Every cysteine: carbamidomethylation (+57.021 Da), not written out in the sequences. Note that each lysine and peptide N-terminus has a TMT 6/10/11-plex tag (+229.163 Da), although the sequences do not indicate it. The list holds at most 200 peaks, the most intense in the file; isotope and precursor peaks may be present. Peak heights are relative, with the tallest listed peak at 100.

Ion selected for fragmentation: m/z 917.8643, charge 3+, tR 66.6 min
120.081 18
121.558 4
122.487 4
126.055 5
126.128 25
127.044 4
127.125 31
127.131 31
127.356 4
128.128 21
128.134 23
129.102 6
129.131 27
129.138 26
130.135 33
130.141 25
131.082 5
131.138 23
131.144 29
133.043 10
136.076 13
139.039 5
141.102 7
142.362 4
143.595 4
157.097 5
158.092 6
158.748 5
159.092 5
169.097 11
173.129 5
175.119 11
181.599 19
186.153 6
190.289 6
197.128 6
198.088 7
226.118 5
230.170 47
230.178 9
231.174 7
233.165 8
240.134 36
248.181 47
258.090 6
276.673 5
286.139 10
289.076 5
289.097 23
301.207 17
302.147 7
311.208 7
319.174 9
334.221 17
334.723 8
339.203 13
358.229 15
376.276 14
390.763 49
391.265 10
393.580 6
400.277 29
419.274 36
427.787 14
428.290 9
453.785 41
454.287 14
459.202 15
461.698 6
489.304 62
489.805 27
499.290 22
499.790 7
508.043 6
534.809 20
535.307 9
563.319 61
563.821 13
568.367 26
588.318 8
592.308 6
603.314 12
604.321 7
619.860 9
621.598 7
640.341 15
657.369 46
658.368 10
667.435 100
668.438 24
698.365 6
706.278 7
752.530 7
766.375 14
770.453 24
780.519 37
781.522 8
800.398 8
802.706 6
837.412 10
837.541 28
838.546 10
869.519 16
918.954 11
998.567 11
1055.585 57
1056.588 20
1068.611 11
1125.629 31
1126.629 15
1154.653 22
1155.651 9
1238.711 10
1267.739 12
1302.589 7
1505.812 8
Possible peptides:
* AVPAVLGCAGLVFLVGEVLPAAVSGR 99%
PTMs: only the fixed ones
Elemental formula: C123[13C]4H212N31[15N]O33S
Calculated monoisotopic mass: 2750.5720 Da
Error: -0.3 ppm
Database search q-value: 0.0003
From protein: Metal transporter (Cnnm3, D4ACK7)
Protein's organism: Rattus norvegicus
Measured neutral mass: 2750.571 Da
Residues whose order the peaks leave open: P3-A4, C8-A9, V12-F13, P20-V23, S24-G25
Explained peaks:
mz,ion
667.435,b5
1055.585,y11
230.170,intact tag
657.369,y7
780.519,b6
240.134,PAA internal
130.135,tag reporter
1125.629,b10
127.131,tag reporter
127.125,tag reporter
400.277,b2
131.144,tag reporter
837.541,b7
129.131,tag reporter
568.367,b4
129.138,tag reporter
126.128,tag reporter
130.141,tag reporter
770.453,y8
668.438,b5 iso1
289.097,GCA internal
128.134,tag reporter
131.138,tag reporter
1154.653,y12
128.128,tag reporter
1056.588,y11 iso1
120.081,imm. F
301.207,b1
869.519,y9
1126.629,b10 iso1
640.341,y7-NH3
339.203,PAAV internal
1267.739,y13
1068.611,b9
175.119,y1
998.567,y10
133.043,imm. C(cam)
658.368,y7 iso1
1238.711,b11
838.546,b7 iso1
286.139,VGE internal
1155.651,y12 iso1
319.174,y3
781.522,b6 iso1
231.174,intact tag iso1
752.530,a6
302.147,y3-NH3
158.092,y1-NH3

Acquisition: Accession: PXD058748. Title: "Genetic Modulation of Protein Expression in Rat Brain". The sample was obtained from Rattus norvegicus. Conditions of this sample: material: whole brain. The protease here was trypsin. Instrument = Orbitrap Fusion; fragmentation = HCD.